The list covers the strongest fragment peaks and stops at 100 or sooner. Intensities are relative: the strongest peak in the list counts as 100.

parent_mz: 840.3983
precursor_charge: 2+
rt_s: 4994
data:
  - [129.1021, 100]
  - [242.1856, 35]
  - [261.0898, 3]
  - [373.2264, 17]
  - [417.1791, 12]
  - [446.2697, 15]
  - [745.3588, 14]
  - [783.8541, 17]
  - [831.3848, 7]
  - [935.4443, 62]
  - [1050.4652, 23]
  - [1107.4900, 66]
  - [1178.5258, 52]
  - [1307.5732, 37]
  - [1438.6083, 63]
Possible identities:
* LKMEAGN[+0.9840]GSTEDLTGR, 99%
Mods: deamidation on N7
Elemental formula: C67H114N20O28S
Monoisotopic mass: 1678.7832 Da
Precursor mass error: -0.7 ppm
Matched intensity: 79%
Bond coverage: 8 of 15
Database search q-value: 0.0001
Species: Pseudomonas putida
Neutral mass: 1678.782 Da
Fragment assignments: 242.1856 -> b2, 261.0898 -> int ME, 373.2264 -> b3, 446.2697 -> y4, 745.3588 -> b7, 783.8541 -> y15(2+), 831.3848 -> prec-18(2+), 935.4443 -> y9, 1050.4652 -> y10, 1107.4900 -> y11, 1178.5258 -> y12, 1307.5732 -> y13, 1438.6083 -> y14

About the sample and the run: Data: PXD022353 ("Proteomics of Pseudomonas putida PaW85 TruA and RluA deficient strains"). The sample is from Pseudomonas putida KT2440. The study asks how loss of the tRNA pseudouridine synthases TruA or RluA changes the proteome of Pseudomonas putida, in relation to an elevated mutation frequency. Wild-type, truA deletion and rluA deletion strains were grown in three independent cultures each to mid-log phase and compared by label-free whole-cell proteomics. The sample: strain: PaW85 (KT2440 isogenic); material: whole cells; genotype: rluA deletion; medium: M9 glucose + casamino acids; time: mid-log phase. Protease: trypsin. The measurements were made on LTQ Orbitrap XL.